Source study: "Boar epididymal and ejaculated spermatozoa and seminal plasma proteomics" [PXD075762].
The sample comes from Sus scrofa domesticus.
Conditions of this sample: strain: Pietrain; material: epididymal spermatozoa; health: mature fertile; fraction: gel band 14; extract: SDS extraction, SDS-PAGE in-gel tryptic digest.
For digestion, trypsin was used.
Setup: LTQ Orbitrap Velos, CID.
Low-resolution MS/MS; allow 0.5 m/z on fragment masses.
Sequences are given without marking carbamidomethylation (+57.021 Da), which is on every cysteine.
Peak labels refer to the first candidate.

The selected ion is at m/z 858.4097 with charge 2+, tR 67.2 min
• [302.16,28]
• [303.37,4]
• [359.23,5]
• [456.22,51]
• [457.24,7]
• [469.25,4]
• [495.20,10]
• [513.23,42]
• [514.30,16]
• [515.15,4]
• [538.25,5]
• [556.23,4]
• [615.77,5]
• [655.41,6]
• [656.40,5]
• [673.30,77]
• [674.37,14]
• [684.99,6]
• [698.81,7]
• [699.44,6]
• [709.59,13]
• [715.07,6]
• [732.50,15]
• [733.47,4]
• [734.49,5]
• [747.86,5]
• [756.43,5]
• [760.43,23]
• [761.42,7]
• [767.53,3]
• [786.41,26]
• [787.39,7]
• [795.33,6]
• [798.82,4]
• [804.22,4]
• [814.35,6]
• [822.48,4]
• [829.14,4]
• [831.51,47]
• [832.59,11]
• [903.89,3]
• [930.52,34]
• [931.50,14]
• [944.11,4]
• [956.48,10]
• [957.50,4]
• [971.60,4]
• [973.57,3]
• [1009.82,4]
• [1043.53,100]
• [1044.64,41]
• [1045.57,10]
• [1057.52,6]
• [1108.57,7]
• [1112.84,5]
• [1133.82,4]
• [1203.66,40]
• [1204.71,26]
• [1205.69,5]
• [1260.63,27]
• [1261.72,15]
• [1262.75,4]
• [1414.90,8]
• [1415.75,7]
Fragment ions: {"302.16": "y2 +PW", "359.23": "y3 +G", "456.22": "y4 +P", "513.23": "y5 +G", "673.30": "y6 +C", "786.41": "y7 +L", "956.48": "y9 +VA", "760.43": "b6", "930.52": "b8 +VA", "1043.53": "b9 +L", "1203.66": "b10 +C", "1260.63": "b11 +G", "1414.90": "b13 +PG", "495.20": "y5-H2O", "732.50": "a6", "457.24": "y4 13C", "514.30": "y5 13C", "674.37": "y6 13C", "761.42": "b6 13C", "787.39": "y7 13C", "931.50": "b8 13C", "957.50": "y9 13C", "1044.64": "b9 13C", "1204.71": "b10 13C", "1261.72": "b11 13C", "1415.75": "b13 13C"}
Putative IDs:
* RLACCVVALCGPGPW	90%
* RLACCVAVLCGPGPW	5%
These differ by one swap of neighbours.
Modified residues: only the fixed ones; Formula: C74H118N22O19S3; Calculated monoisotopic mass: 1714.8106 Da; Intensity explained: 73%; Backbone bonds with an ion: 7 of 14; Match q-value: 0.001; Cleavage: one end was not made by the enzyme; Order not shown by the fragments: R1-V6, V7-A8, P14-W15